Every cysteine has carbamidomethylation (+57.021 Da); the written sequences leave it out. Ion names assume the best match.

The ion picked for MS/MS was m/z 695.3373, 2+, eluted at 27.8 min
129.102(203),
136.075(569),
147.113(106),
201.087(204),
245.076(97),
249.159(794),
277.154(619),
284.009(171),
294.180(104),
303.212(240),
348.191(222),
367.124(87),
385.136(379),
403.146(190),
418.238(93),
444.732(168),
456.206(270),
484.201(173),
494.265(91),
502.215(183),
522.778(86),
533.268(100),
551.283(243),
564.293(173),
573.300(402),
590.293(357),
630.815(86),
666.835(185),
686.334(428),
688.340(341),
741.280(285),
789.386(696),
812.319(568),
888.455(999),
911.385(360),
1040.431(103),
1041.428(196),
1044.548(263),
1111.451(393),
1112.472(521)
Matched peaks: y1 147.113 | y2 294.180 | y4 551.283 | y5 688.340 | y6 789.386 | y7 888.455 | y7 2+ 444.732 | y8 2+ 494.265 | y9 1044.548 | y9 2+ 522.778 | y10 2+ 573.300 | y11 2+ 630.815 | b2 245.076 | b4 403.146 | b5 502.215 | y1-H2O 129.102 | y2-NH3 277.154 | y4-H2O 533.268 | y10-H2O 2+ 564.293 | b4-H2O 385.136 | b5-H2O 484.201 | prec-H2O 2+ 686.334
Best candidate: EDTGVVTHEQFK 99%
PTMs: none
Formula: C60H92N16O22
Theoretical neutral mass: 1388.6572 Da
Bond coverage: 10 of 11
Protein match: Serine/threonine-protein kinase PAK 6 (PAK6, Q9NQU5)
Taxon: Homo sapiens
Residues whose order the peaks leave open: E9-Q10

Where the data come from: The analysed material came from Homo sapiens. The fragmentation method was HCD.